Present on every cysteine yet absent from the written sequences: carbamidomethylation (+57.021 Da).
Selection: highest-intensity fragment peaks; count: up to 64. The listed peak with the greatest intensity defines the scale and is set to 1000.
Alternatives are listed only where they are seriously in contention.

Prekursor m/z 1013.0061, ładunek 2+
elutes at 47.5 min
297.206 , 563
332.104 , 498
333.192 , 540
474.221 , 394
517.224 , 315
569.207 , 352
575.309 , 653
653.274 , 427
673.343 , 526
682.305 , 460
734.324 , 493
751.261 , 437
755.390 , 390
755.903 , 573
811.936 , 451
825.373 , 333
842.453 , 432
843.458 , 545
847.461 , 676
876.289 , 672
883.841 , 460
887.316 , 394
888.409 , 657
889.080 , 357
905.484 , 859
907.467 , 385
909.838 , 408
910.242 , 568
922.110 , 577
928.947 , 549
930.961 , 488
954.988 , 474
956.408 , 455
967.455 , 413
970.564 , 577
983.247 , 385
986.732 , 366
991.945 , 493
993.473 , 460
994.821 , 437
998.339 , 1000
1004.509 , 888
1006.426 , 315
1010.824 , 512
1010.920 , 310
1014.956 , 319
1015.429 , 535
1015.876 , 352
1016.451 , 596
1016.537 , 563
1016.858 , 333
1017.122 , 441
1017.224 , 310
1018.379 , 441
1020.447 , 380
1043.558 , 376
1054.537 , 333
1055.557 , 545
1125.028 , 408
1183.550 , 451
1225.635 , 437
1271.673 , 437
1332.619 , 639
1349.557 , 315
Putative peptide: SEDAIHTATEKPLGELWK - about even
Peak annotations:
| m/z | ion |
|---|---|
| 332.104 | b3 |
| 333.192 | y2 |
| 575.309 | y4 |
| 653.274 | b6 |
| 755.390 | y13^2 |
| 811.936 | y14^2 |
| 825.373 | b8 |
| 847.461 | y15^2 |
| 930.961 | b17-18^2 |
| 970.564 | y8 |
| 1004.509 | parent-17^2 |
| 1183.550 | b11 |
| 1271.673 | y11 |

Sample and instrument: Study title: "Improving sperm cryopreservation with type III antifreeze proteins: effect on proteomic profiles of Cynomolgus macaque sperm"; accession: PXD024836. Experimental condition: organism: Macaca fascicularis; material: sperm. For digestion, trypsin was used. The mass spectrometer was timsTOF Pro.